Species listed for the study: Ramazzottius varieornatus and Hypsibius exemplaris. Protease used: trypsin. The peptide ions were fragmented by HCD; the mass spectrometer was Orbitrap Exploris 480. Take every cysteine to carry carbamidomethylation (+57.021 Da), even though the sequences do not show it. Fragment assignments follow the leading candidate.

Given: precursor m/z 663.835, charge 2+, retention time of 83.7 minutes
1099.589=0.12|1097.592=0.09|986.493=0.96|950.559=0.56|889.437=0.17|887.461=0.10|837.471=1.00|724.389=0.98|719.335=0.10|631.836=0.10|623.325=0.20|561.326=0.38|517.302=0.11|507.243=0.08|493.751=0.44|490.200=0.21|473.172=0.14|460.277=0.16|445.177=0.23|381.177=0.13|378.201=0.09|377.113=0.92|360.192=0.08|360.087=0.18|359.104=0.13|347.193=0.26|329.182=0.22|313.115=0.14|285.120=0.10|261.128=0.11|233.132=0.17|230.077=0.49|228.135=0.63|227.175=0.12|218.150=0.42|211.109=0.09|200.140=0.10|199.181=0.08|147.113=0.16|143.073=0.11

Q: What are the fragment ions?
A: 147.11 y1; 199.18 internal-LL-CO; 200.14 y2-H2O; 218.15 y2; 227.18 internal-LL; 230.08 b2; 233.13 internal-M(+15.99)L-CO; 261.13 internal-M(+15.99)L; 313.12 b3-CH4SO; 329.18 y3-H2O; 347.19 y3; 359.10 b3-H2O; 360.09 b3-NH3; 360.19 internal-LYT-H2O; 377.11 b3; 378.20 internal-LYT; 460.28 y4; 473.17 b4-NH3; 490.20 b4; 507.24 internal-YTIE; 561.33 y5; 631.84 p-CH4SO^2; 724.39 y6; 837.47 y7; 950.56 y8; 1097.59 y9

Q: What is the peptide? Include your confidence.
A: DNM(+15.99)LLYTIEAK
Est. probability: 99%

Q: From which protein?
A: Uncharacterized protein (RvY_06258-1, A0A1D1UXY1, Ramazzottius varieornatus), residues 268 to 278.

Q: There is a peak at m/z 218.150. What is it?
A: The ion y2 gives the peak at m/z 218.150; it corresponds to the last 2 residues (AK), charge 1+.

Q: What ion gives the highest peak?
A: The ion y7 gives the peak at m/z 837.471; it corresponds to the last 7 residues (LYTIEAK), charge 1+.

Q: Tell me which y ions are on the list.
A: y1, y2, y3, y4, y5, y6, y7, y8 and y9.